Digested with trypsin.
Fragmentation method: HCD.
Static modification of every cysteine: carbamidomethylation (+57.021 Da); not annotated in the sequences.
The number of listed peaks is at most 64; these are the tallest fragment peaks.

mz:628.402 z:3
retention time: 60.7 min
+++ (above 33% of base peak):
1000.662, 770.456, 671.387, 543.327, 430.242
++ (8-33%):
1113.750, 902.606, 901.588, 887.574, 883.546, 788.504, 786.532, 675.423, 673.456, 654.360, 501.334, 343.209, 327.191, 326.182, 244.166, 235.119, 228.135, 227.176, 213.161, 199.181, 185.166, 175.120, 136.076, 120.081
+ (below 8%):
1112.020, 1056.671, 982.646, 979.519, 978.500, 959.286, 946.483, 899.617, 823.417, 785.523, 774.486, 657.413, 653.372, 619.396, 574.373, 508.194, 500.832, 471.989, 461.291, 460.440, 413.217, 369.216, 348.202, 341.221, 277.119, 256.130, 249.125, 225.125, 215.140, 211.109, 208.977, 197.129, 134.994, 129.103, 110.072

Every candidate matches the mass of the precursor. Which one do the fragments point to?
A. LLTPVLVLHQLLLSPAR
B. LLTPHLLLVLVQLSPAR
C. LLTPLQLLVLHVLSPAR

Candidate B.

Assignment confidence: 99%
Labelled peaks: [(175.120, "y1"), (343.209, "y3"), (430.242, "y4"), (543.327, "y5"), (671.387, "y6"), (770.456, "y7"), (883.546, "y8"), (227.176, "b2"), (675.423, "b6"), (788.504, "b7"), (901.588, "b8"), (1000.662, "b9"), (500.832, "b9^2"), (1113.750, "b10"), (326.182, "y3-NH3"), (413.217, "y4-NH3"), (653.372, "y6-H2O"), (654.360, "y6-NH3"), (327.191, "y6-H2O^2"), (657.413, "b6-H2O"), (982.646, "b9-H2O"), (199.181, "a2"), (185.166, "int(LV-CO)"), (197.129, "int(LT-H2O)"), (213.161, "int(LV)"), (215.140, "int(LT)"), (228.135, "int(VQ)"), (235.119, "int(PH)"), (256.130, "int(SPA)"), (341.221, "int(LVQ)"), (348.202, "int(PHL)"), (369.216, "int(LSPA)"), (461.291, "int(PHLL)"), (574.373, "int(PHLLL)"), (110.072, "H immonium")]